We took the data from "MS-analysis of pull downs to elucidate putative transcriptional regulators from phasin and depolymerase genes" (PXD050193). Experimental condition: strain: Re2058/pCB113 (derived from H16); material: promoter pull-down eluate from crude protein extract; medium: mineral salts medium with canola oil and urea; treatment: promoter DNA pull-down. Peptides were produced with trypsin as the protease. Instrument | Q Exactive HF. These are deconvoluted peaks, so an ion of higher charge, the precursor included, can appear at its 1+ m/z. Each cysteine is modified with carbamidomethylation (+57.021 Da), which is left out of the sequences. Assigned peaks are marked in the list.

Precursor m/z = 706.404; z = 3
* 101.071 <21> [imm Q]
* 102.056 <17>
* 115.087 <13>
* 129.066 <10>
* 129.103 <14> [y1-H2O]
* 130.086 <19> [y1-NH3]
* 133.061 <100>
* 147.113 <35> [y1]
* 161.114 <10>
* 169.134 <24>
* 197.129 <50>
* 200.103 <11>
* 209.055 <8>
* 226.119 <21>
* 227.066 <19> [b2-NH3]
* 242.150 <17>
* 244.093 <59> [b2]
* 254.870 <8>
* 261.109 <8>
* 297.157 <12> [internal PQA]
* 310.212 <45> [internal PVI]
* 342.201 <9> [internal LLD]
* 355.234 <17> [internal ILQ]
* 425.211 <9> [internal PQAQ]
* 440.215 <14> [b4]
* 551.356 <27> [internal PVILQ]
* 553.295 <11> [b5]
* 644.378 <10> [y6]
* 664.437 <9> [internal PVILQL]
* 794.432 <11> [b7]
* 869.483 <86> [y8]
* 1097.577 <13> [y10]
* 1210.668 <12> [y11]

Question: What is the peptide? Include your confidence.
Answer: DQPVILQLLDLPQAQQAVK
Conf.: 0.99

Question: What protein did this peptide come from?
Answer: Malate dehydrogenase (mdh, Q0K8F5), residues 34 to 52.